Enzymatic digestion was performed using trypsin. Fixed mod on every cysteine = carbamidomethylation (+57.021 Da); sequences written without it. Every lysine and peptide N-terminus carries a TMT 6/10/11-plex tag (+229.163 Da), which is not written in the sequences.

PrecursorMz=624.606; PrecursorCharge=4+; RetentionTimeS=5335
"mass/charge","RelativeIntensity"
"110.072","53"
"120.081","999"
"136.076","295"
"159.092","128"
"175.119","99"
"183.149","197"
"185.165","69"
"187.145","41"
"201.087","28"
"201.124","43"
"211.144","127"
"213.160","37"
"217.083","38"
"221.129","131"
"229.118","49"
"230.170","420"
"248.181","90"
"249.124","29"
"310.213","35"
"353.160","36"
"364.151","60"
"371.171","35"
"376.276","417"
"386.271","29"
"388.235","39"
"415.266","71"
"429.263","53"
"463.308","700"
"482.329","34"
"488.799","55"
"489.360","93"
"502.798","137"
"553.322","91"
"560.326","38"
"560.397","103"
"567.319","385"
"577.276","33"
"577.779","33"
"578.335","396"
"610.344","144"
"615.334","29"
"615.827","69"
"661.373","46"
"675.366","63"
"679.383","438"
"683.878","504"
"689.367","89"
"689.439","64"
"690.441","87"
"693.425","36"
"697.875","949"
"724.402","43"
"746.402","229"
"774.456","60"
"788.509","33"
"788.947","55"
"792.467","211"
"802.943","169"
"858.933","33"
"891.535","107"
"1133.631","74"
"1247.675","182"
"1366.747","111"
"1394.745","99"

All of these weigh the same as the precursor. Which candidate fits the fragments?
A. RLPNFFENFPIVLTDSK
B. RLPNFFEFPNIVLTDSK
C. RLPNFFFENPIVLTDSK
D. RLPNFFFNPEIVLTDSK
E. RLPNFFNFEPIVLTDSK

Pick A, RLPNFFENFPIVLTDSK.

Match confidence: 0.99
Peaks accounted for: 120.081 imm(F); 183.149 int LP-28; 185.165 int IV-28; 211.144 int LP; 213.160 int IV; 217.083 int TD; 230.170 whole tag; 310.213 int PIV; 376.276 y1; 386.271 b1; 429.263 b5^2; 463.308 y2; 482.329 b2-17; 502.798 b6^2; 560.326 y3-18; 567.319 b7^2; 578.335 y3; 615.334 b8-18^2; 615.827 b8-17^2; 661.373 y4-18; 679.383 y4; 689.367 b9-17^2; 693.425 b4-17; 697.875 b9^2; 746.402 b10^2; 774.456 y5-18; 792.467 y5; 802.943 b11^2; 891.535 y6; 1133.631 b7; 1247.675 b8; 1366.747 a9; 1394.745 b9